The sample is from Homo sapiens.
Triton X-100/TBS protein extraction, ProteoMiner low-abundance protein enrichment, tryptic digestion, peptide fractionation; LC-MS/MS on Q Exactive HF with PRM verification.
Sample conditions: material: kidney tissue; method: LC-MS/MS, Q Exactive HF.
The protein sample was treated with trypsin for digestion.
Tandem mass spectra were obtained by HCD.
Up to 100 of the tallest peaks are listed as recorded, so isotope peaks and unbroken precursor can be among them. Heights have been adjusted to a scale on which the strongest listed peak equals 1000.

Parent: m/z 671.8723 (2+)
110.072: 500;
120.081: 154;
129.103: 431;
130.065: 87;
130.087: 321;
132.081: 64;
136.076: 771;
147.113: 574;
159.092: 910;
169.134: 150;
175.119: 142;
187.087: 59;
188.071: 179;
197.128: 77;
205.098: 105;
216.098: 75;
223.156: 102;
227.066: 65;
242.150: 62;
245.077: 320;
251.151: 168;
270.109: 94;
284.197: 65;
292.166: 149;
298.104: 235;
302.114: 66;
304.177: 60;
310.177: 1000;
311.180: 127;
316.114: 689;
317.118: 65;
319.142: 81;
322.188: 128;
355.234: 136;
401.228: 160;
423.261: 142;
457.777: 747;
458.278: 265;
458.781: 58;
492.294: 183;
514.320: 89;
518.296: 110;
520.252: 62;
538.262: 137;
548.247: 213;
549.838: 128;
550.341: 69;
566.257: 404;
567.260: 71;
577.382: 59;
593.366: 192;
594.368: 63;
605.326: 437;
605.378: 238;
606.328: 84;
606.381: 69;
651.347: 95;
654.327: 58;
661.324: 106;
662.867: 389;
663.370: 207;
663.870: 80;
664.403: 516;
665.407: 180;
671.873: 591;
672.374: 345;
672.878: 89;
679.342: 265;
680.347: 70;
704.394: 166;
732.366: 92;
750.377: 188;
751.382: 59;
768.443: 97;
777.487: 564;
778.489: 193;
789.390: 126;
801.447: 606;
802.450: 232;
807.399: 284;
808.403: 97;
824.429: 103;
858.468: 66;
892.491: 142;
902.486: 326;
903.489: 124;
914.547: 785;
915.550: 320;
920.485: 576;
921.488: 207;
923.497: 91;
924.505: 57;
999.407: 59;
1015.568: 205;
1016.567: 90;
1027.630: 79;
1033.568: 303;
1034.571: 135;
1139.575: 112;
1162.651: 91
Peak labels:
m/z 310.177: y2
m/z 914.547: y8
m/z 136.076: imm(Y)
m/z 457.777: y8++
m/z 316.114: b3
m/z 671.873: precursor++
m/z 920.485: b9
m/z 147.113: y1
m/z 777.487: y7
m/z 664.403: y6
m/z 110.072: imm(H)
m/z 129.103: y1-H2O
m/z 566.257: b5
m/z 662.867: precursor-H2O++
m/z 672.374: precursor++ M+1
m/z 130.087: y1-NH3
m/z 915.550: y8 M+1
m/z 245.077: b2
m/z 1033.568: b10
m/z 807.399: b8
m/z 458.278: y8++ M+1
m/z 679.342: b6
m/z 298.104: b3-H2O
m/z 548.247: b5-H2O
m/z 663.370: precursor-H2O++ M+1
m/z 921.488: b9 M+1
m/z 778.489: y7 M+1
m/z 593.366: y5
m/z 750.377: b7
m/z 665.407: y6 M+1
m/z 251.151: int IH
m/z 292.166: y2-H2O
m/z 892.491: a9
m/z 423.261: y3
m/z 538.262: a5
m/z 355.234: int LAGL
m/z 1034.571: b10 M+1
m/z 322.188: int AIH
m/z 549.838: y10++
m/z 311.180: y2 M+1
m/z 789.390: b8-H2O
m/z 223.156: int IH-CO
m/z 808.403: b8 M+1
m/z 651.347: a6
m/z 732.366: b7-H2O
m/z 514.320: y9++
m/z 672.878: precursor++ M+2
m/z 663.870: precursor-H2O++ M+2
m/z 1027.630: y9
m/z 567.260: b5 M+1
m/z 680.347: b6 M+1
m/z 550.341: y10++ M+1
m/z 227.066: b2-H2O
m/z 284.197: int GLI
m/z 317.118: b3 M+1
m/z 594.368: y5 M+1
m/z 242.150: int LAG
m/z 751.382: b7 M+1
m/z 458.781: y8++ M+2
First choice: EDAIHLAGLIYK
Chance of being right: 0.99
Mods: none
Elemental formula: C62H99N15O18
Calculated mass: 1341.7293 Da
Matched intensity: 71%
Order not fixed by the main ion series: E1-D2
Probably mixed in: DGWNQNHFITPVSTLER/3 at m/z 672.00, with y1 175.119, y4 518.296, y5 605.326, y6 704.394, y7 801.447, b8 999.407, y10 1162.651